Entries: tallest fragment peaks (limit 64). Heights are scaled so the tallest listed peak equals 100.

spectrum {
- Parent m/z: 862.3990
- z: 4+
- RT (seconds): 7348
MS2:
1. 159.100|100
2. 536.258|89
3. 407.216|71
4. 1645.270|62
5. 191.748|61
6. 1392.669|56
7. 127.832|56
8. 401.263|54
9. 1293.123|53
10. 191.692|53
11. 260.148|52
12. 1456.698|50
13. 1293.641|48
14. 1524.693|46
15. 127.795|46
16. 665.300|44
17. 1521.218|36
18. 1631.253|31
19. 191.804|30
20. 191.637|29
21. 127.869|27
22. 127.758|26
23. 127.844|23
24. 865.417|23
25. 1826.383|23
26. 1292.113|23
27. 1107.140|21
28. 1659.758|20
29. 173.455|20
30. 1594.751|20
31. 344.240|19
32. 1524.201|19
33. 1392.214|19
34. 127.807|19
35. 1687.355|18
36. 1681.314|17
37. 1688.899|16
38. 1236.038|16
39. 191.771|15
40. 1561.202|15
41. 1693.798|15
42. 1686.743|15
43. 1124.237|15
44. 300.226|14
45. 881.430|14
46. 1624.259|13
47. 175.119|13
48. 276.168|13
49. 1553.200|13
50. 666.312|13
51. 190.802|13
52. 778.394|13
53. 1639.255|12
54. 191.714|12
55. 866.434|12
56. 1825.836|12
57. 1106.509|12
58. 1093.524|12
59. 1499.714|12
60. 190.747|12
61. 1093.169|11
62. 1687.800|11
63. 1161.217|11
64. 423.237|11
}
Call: LGRGDPDRAQQGVSSDWDADPDGGLSLEEFTR
Est. probability: 90%
Theoretical neutral mass: 3445.5771 Da; Precursor mass error: -2.9 ppm; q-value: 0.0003; Protein match: Mitochondrial adenyl nucleotide antiporter SLC25A23 (Slc25a23, Q6GQS1); Species: Mus musculus
Peaks accounted for:
159.10	z1
175.12	y1
260.15	z2
276.17	y2
344.24	c3
401.26	c4
407.22	z3
423.24	y3
536.26	z4
665.30	z5
666.31	z5+H
778.39	z6
865.42	z7
866.43	z7+H
1106.51	z31 3+
1292.11	c25 2+
1456.70	c28 2+
1521.22	c29 2+
1524.20	z28 2+
1524.69	z28 2+ isotope
1594.75	c30 2+
1645.27	c31 2+

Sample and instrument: The sample originates from Mus musculus. Recorded for this sample: run type: fraction series; strain: C57BL/6; material: hippocampus; extract: synaptosome fraction; treatment: DSSO cross-linking; fraction: SCX fraction 17. Digestion: trypsin. The peptide ions were fragmented by ETD; the mass spectrometer was LTQ Orbitrap Elite.